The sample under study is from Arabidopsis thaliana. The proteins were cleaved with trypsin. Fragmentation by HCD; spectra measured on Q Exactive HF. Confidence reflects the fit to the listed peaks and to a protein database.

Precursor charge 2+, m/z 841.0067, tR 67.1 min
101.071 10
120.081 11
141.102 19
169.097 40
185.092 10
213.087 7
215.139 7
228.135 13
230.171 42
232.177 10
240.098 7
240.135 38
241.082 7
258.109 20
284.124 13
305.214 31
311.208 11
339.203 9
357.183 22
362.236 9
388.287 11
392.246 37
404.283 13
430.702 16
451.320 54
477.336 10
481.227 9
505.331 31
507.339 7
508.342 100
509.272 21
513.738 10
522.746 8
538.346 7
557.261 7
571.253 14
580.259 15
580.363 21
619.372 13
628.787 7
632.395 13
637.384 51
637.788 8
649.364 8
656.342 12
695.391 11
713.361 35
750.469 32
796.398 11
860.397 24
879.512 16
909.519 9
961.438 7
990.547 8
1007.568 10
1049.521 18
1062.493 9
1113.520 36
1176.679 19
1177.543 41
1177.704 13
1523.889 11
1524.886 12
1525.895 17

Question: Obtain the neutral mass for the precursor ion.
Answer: Subtract 1.00728 from the m/z and multiply the result by 2: 1679.999 Da.

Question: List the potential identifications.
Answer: (+304.21)-SLPGITIDEK(+304.21) (99%)

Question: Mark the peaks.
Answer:
mz,ion
305.214,whole tag
392.246,b_1
451.320,y_1
477.336,a_2
505.331,b_2
580.363,y_2
695.391,y_3
909.519,y_5
1176.679,y_8

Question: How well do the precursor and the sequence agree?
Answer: The m/z calculates to 841.0050, so the error is +2.0 ppm.

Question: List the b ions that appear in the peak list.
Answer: b1 and b2.